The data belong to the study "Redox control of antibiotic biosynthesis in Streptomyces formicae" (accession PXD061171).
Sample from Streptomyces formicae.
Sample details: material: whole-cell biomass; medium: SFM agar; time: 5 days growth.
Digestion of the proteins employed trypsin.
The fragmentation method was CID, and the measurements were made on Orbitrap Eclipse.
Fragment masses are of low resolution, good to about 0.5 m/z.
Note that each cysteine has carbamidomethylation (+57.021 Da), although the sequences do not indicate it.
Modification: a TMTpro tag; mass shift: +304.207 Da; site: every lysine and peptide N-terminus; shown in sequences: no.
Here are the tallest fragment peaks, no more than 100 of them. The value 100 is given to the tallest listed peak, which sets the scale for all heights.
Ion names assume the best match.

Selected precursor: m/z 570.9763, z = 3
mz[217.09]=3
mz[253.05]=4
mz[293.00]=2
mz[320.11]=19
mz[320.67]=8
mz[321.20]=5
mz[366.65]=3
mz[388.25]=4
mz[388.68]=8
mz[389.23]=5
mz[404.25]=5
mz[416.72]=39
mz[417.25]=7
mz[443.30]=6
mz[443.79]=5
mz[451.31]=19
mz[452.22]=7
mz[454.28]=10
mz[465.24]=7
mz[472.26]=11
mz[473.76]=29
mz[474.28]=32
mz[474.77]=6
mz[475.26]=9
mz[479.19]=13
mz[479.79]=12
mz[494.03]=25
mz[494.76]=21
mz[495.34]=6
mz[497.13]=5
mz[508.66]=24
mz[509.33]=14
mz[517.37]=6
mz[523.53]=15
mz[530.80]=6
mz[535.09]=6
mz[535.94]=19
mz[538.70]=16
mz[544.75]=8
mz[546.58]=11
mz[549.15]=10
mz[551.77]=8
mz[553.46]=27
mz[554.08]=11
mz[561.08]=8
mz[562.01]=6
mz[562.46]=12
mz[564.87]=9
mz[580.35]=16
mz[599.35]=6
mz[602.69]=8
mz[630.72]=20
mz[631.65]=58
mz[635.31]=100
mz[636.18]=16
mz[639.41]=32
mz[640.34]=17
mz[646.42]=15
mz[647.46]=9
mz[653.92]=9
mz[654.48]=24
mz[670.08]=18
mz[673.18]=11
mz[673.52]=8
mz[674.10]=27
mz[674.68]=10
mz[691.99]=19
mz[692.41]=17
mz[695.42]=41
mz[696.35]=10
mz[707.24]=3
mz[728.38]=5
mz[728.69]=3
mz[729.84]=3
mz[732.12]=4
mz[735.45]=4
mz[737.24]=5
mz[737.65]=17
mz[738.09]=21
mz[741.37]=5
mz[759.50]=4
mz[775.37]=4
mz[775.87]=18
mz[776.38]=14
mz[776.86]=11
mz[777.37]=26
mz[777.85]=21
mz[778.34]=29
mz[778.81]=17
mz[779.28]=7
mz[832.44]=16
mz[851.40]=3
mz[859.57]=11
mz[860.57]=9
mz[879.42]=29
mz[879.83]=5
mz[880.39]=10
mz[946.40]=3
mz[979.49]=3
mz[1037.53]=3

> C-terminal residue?
Lysine (K)

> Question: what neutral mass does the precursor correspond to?
1709.907 Da. Working: subtract the proton mass 1.00728 from the m/z, then multiply by 3.

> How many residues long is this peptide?
Residue count: 9.

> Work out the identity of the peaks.
y1 (451.31) | y2 (580.35) | y3 (695.42) | y4 (832.44) | y4++ (416.72) | y5 (979.49) | y6++ (538.70) | b3 (635.31) | b4++ (366.65) | b5 (879.42) | b6++ (508.66) | b8++ (630.72) | y1 iso1 (452.22) | b3 iso1 (636.18) | y3 iso1 (696.35)

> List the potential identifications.
GLCPFHDEK, 0.99